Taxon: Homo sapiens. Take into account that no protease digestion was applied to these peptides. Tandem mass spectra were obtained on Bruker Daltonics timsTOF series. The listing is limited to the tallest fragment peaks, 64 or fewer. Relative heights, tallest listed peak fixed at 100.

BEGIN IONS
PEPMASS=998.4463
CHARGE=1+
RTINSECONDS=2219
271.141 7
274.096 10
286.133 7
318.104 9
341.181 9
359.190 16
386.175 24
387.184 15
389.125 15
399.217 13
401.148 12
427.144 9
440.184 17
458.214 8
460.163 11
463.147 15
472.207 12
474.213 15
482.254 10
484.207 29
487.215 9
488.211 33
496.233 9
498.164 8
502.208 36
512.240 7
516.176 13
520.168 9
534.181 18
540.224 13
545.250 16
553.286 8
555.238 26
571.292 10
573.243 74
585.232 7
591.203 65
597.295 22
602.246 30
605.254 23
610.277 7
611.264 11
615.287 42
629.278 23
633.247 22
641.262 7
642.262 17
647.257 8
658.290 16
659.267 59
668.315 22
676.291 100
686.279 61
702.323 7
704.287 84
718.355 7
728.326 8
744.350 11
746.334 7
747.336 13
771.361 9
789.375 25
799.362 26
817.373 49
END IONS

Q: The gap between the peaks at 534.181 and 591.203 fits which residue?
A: Observed 57.022, residue mass 57.021, matched to glycine (G).

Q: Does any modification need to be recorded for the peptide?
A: No modifications to list.

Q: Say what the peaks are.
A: 676.291 (a7+); 704.287 (b7+); 591.203 (b6+); 686.279 (b7-H2O+); 817.373 (b8+); 799.362 (b8-H2O+); 789.375 (a8+); 534.181 (b5+); 463.147 (internal MDTD); 387.184 (internal TDGL); 389.125 (internal DTDG); 399.217 (internal DGLL); 516.176 (b5-H2O+); 401.148 (b4-H2O+); 274.096 (internal TDG); 286.133 (internal DGL)

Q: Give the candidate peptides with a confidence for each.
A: AMDTDGLLY 0.99

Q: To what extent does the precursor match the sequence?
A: The computed m/z is 998.4499; the error is therefore -3.6 ppm.